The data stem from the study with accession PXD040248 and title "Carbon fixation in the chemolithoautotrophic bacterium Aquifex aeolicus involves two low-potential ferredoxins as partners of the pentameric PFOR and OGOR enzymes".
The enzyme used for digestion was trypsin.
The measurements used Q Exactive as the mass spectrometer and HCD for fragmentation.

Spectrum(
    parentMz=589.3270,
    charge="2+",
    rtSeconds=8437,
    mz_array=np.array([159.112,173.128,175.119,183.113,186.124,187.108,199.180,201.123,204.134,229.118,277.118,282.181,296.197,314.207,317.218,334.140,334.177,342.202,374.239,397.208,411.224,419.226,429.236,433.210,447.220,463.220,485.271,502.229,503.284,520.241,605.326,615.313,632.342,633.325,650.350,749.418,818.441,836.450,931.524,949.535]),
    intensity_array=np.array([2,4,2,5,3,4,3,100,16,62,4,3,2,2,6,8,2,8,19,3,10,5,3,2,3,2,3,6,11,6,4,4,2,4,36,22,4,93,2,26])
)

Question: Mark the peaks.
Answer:
204.134 y2 +GK
317.218 y3 +I
374.239 y4 +G
503.284 y5 +E
650.350 y6 +F
749.418 y7 +V
836.450 y8 +S
949.535 y9 +I
229.118 b2 +DL
342.202 b3 +I
429.236 b4 +S
186.124 y2-H2O
187.108 y2-NH3
485.271 y5-H2O
632.342 y6-H2O
633.325 y6-NH3
818.441 y8-H2O
931.524 y9-H2O
411.224 b4-H2O
201.123 a2
314.207 a3
277.118 internal FE
334.140 internal FEG
334.177 internal SVF
433.210 internal VFEG
463.220 internal SVFE

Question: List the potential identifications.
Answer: DLISVFEGIGK
Match probability: 0.99
Runners-up: none

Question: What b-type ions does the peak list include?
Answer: b2, b3 and b4.

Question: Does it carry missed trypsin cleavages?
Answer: Missed sites: 0.

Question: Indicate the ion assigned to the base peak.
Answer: At m/z 201.123 the ion is a2, which denotes the first 2 residues (DL), charge 1+, minus CO.

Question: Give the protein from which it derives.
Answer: Dihydroxy-acid dehydratase (ilvD, O67009), residues 158 to 168.